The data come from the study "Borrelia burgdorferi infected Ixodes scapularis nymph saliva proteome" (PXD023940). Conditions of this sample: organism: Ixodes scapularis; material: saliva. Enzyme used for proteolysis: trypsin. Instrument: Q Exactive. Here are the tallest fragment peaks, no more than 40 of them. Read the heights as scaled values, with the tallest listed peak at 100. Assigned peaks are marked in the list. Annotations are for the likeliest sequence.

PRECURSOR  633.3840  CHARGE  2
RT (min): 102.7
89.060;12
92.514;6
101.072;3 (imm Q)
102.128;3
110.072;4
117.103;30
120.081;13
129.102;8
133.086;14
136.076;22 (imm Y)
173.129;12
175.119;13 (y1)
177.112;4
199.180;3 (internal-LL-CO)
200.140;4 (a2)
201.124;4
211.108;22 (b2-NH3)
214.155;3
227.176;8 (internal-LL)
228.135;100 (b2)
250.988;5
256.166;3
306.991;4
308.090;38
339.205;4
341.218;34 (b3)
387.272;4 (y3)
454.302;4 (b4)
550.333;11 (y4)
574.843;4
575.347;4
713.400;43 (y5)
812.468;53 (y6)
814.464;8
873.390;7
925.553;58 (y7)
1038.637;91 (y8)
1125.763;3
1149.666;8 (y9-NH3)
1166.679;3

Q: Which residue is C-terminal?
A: Arginine (R)

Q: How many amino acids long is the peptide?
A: Length: 10 residues.

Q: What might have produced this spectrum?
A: VQLLVYYVLR (very high, 99%)

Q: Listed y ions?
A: y1, y3, y4, y5, y6, y7 and y8.